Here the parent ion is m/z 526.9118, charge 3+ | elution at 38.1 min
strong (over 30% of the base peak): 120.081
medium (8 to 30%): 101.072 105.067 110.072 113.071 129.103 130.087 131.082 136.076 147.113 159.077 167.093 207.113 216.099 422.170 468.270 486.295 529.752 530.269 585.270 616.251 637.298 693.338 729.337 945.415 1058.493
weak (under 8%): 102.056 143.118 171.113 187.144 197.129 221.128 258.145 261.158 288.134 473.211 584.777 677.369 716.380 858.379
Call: GTFSQLSELH(+57.02)C(+57.02)DK (90%)
Modified residues: carbamidomethylation on H10 and carbamidomethylation on C11; Chemical formula: C66H103N19O24S; Calculated monoisotopic mass: 1577.7144 Da; Error: -0.5 ppm; Share of listed intensity explained: 69%; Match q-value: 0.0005; Source protein: Hemoglobin subunit delta (HBD, P02042); Residues: 84-96; Protein's organism: Homo sapiens; Stretches of unproven order: G1-T2, S4-Q5, C11-D12
Explained peaks:
- 101.072: immonium Q
- 102.056: immonium E
- 110.072: immonium H
- 120.081: immonium F
- 129.103: y1-H2O
- 130.087: y1-NH3
- 131.082: a2
- 147.113: y1
- 159.077: b2
- 216.099: int. SQ
- 288.134: b3-H2O
- 422.170: y3
- 473.211: y7++
- 529.752: y8++
- 584.777: y9-H2O++
- 585.270: y9-NH3++
- 616.251: y4
- 637.298: y10++
- 729.337: y5
- 858.379: y6
- 945.415: y7
- 1058.493: y8

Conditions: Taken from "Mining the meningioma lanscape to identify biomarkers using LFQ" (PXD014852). Sample from Homo sapiens. Experimental condition: material: brain tumor tissue; clinical group: meningioma. Enzyme used for proteolysis: trypsin. Setup: Q Exactive, HCD.